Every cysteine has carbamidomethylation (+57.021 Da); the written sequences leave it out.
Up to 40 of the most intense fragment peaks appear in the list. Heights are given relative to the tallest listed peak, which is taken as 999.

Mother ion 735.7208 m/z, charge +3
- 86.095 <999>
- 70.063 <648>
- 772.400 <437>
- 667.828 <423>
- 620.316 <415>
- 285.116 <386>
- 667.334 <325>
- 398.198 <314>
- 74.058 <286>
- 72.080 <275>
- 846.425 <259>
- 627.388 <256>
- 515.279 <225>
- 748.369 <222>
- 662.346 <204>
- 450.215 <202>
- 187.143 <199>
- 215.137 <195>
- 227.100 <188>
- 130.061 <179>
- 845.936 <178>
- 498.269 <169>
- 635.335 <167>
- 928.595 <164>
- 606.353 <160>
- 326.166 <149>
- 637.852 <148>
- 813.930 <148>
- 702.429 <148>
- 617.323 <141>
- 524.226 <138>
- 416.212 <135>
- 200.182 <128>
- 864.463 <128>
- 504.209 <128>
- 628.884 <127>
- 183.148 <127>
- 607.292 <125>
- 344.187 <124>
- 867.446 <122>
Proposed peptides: {"NSTIVFPLPIDM(ox)LQGIM(ox)GAR": "fairly confident"}
Modified residues: oxidation on M12 and oxidation on M17 | Chemical formula: C97H161N25O29S2 | Matched intensity: 64% | Cleavages seen: 7 of 19 | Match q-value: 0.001 | Precursor neutral mass: 2204.141 Da | Residues the ladder does not order: N1-I4, P7-L8, P9-L13, G15-I16, M17-R20
Ions assigned: 70.063 immonium P, 72.080 immonium V, 74.058 immonium T, 86.095 immonium L/I, 187.143 internal-TI-CO, 215.137 internal-TI, 285.116 b3-H2O, 398.198 b4-H2O, 416.212 b4, 450.215 y4, 504.209 internal-DM(ox)LQ, 515.279 b5, 620.316 y6, 635.335 y12-CH4SO^2+, 662.346 b6, 667.334 y12^2+, 748.369 y7, 772.400 y14^2+, 813.930 y15-CH4SO^2+, 845.936 y15^2+

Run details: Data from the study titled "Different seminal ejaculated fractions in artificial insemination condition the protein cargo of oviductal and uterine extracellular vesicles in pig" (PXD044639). The sample was taken from Sus scrofa domesticus. Experimental condition: strain: Large White x Landrace crossbred sows; time: day 6 after onset of estrus or insemination; method: Agilent 6550 Q-TOF, reversed-phase C18, positive ESI, auto MS/MS. The protein sample was treated with trypsin for digestion. Fragmentation by CID.